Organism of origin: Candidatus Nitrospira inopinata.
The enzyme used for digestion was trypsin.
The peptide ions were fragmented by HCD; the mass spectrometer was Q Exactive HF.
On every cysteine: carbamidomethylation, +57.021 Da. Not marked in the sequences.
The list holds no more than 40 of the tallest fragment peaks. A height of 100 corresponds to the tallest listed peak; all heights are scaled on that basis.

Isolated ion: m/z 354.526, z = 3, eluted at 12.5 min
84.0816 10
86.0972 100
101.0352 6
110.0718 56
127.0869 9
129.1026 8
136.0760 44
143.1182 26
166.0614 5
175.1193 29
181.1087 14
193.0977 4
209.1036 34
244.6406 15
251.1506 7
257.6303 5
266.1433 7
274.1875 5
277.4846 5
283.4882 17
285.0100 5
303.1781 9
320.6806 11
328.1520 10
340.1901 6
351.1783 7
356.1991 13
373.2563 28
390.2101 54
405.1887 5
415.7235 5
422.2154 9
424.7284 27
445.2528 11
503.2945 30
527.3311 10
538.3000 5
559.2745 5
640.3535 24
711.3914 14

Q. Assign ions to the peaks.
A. {"y(1) +R": 175.1193, "y(2) +Q": 303.1781, "y(3) +S": 390.2101, "y(4) +L": 503.2945, "y(5) +H": 640.3535, "y(5)++": 320.6806, "y(6) +A": 711.3914, "y(6)++": 356.1991, "y(7)++ +H": 424.7284, "y(7)+++": 283.4882, "b(1) +[+43.0058]-G": 101.0352, "b(3) +LH": 351.1783, "b(4) +A": 422.2154, "b(5) +H": 559.2745, "y(7)-H2O++": 415.7235, "internal-HA-CO": 181.1087, "internal-HA": 209.1036, "internal-LH": 251.1506, "L/I immonium": 86.0972, "H immonium": 110.0718}

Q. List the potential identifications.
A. [+43.0058]-GLHAHLSQR (0.85)